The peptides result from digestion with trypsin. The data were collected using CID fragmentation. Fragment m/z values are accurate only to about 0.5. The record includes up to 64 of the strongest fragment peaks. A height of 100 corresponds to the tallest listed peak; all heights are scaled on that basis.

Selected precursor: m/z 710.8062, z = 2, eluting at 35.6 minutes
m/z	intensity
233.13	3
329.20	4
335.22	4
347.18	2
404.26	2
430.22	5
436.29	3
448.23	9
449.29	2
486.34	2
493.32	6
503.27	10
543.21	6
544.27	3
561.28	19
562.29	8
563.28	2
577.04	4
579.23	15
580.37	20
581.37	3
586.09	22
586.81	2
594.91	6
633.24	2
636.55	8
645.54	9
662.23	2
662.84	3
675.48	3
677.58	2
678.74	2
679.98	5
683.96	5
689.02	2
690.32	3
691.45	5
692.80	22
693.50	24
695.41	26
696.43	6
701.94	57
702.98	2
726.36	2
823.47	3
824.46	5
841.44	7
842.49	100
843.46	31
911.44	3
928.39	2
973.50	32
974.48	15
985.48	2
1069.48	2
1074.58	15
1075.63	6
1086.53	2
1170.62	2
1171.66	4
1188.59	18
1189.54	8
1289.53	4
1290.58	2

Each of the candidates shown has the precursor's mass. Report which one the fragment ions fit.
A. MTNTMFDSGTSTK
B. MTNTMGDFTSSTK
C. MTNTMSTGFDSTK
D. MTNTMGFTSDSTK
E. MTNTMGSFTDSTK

A fits best. Matched b and y ions by option: 21 for A, 14 for B, 14 for C, 14 for D and 14 for E.

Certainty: firm
Marked peaks: 335.22 (y3), 436.29 (y4), 493.32 (y5), 580.37 (y6), 695.41 (y7), 842.49 (y8), 973.50 (y9), 1074.58 (y10), 1188.59 (y11), 594.91 (y11++), 645.54 (y12++), 233.13 (b2), 347.18 (b3), 448.23 (b4), 579.23 (b5), 726.36 (b6), 841.44 (b7), 928.39 (b8), 985.48 (b9), 1086.53 (b10), 1170.62 (y11-H2O), 1171.66 (y11-NH3), 586.09 (y11-H2O++), 636.55 (y12-H2O++), 329.20 (b3-H2O), 430.22 (b4-H2O), 561.28 (b5-H2O), 823.47 (b7-H2O), 911.44 (b8-NH3), 1069.48 (b10-NH3), 701.94 (prec-H2O++), 449.29 (b4 13C), 581.37 (y6 13C), 696.43 (y7 13C), 843.46 (y8 13C), 974.48 (y9 13C), 1075.63 (y10 13C), 1189.54 (y11 13C)